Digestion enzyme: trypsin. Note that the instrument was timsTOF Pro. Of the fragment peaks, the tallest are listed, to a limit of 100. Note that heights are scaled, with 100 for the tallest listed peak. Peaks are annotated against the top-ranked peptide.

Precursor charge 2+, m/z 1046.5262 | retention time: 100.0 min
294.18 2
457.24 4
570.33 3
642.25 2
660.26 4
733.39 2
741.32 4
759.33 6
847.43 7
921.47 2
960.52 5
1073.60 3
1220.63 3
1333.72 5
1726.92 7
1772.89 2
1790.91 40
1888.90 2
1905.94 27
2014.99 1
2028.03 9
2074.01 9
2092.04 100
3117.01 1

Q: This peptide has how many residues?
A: A total of 17 residues.

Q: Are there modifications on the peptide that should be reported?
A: Yes, the peptide has oxidation on M6 and oxidation on M9.

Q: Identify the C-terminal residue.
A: Lysine [K].

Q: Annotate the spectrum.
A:
y2 +FK 294.18
y3 +Y 457.24
y4 +L 570.33
y5 +Y 733.39
y6 +N 847.43
y7 +L 960.52
y8 +L 1073.60
y9 +M(ox) 1220.63
y10 +L 1333.72
y14 1790.91
y15 +D 1905.94
b6 660.26
b7 +V 759.33
y14-CH4SO 1726.92
y15-NH3 1888.90
b6-H2O 642.25
b7-H2O 741.32
p 2092.04

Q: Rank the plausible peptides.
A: SVDPNM(ox)VLM(ox)LLNYLYFK, 0.99

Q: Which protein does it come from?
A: Serpin peptidase inhibitor, clade D (heparin cofactor), member 1 (serpind1, A0A8C9XFF1, Sander lucioperca), residues 286 to 302.

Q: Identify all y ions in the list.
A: y2, y3, y4, y5, y6, y7, y8, y9, y10, y14 and y15.

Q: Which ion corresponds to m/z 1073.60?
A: The ion at m/z 1073.60 is y8, corresponding to the last 8 residues (LLNYLYFK), charge 1+.